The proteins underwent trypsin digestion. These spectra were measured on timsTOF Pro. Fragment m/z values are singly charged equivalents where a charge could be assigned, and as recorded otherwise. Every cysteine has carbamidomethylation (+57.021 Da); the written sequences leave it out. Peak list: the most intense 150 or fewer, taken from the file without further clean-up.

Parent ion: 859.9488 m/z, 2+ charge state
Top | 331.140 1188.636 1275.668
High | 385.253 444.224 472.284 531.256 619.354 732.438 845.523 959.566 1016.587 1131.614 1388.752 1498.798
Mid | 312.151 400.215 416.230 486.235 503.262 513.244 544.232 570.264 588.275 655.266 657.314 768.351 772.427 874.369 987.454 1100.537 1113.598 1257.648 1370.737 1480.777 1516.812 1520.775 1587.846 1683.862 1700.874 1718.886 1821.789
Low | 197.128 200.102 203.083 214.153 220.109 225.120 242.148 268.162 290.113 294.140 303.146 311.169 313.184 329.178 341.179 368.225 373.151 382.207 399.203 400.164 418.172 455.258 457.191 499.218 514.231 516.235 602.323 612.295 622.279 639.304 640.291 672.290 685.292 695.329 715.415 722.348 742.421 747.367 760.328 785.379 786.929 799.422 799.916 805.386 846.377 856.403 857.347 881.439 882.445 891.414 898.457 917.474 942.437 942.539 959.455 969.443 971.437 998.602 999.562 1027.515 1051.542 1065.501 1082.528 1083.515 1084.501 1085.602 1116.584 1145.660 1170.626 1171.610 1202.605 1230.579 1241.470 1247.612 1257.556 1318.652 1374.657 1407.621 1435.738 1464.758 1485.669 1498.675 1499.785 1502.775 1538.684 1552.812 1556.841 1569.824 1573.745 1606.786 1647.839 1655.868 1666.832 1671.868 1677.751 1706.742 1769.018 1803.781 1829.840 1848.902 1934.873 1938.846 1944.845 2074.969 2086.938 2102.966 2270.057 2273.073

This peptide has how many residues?
The peptide is 16 residues long.

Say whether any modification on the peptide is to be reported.
Yes. Modification(s): deamidation on N7.

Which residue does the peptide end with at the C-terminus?
Arginine, R.

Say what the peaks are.
ion	m/z
y3	385.253
y4	472.284
y5	619.354
y6	732.438
y7	845.523
y8	959.566
y9	1016.587
y10	1131.614
y11	1188.636
y12	1275.668
y13	1388.752
y14	1516.812
y15	1587.846
b2	203.083
b3	331.140
b4	444.224
b5	531.256
b6	588.275
b8	760.328
b9	874.369
b10	987.454
b11	1100.537
b12	1247.612
y3-NH3	368.225
y4-NH3	455.258
y5-NH3	602.323
y6-NH3	715.415
y8-NH3	942.539
y9-NH3	999.562
y10-H2O	1113.598
y11-H2O	1170.626
y11-NH3	1171.610
y12-H2O	1257.648
y13-H2O	1370.737
y14-H2O	1498.798
y15-H2O	1569.824
b5-H2O	513.244
b5-NH3	514.231
b6-H2O	570.264
b7-H2O	685.292
b9-NH3	857.347
b10-H2O	969.443
b11-H2O	1082.528
b11-NH3	1083.515
b12-NH3	1230.579
a3	303.146
a4	416.230
a5	503.262
a9	846.377
a10	959.455
prec	1718.886
int AQ	200.102
int QL-CO	214.153
int QL	242.148
int AQL	313.184
int AQLS	400.215

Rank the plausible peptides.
{"MAQLSGN(+0.98)GNILFSPIR": 0.99}

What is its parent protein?
Alpha-1-antitrypsin 1-6 (Serpina1f, Q9DCQ7), residues 59 to 74.

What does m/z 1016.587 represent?
At m/z 1016.587 the ion is y9, which denotes the last 9 residues (GNILFSPIR), charge 1+.

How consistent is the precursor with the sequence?
theoretical_mz=859.9483; error=+0.5 ppm.